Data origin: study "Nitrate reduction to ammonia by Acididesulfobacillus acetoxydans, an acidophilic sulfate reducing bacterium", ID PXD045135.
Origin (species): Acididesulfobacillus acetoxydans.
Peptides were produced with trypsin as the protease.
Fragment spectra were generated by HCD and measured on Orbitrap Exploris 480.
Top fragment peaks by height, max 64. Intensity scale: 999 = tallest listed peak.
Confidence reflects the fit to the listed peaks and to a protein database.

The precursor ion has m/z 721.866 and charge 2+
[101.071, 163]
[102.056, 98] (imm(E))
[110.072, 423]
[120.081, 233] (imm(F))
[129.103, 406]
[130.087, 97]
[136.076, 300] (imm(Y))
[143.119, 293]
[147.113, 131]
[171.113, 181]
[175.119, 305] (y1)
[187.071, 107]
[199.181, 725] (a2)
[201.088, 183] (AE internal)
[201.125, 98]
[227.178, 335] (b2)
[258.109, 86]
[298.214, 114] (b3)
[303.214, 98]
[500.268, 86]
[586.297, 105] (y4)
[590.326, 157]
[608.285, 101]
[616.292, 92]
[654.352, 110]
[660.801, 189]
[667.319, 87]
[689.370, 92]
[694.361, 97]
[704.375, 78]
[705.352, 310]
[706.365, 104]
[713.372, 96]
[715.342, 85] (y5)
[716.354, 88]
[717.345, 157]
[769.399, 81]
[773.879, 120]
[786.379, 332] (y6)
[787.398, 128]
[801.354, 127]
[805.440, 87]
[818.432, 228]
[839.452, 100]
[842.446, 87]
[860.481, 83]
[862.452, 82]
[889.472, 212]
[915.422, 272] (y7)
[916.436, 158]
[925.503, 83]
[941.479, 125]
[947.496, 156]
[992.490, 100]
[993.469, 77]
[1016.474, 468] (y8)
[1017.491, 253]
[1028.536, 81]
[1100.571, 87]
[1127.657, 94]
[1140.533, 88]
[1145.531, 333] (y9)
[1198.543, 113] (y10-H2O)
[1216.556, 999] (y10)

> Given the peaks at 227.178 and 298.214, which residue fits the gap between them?
A gap of 71.036 fits alanine (A), residue mass 71.037.

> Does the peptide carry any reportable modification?
No, there is none to report.

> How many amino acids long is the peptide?
Residue count: 12.

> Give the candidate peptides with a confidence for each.
LIAETEAETFYR
Probability correct: 99%

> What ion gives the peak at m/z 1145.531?
Ion y9 is the peak at m/z 1145.531: the last 9 residues (ETEAETFYR), charge 1+.

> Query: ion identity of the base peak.
Ion y10 is the peak at m/z 1216.556: the last 10 residues (AETEAETFYR), charge 1+.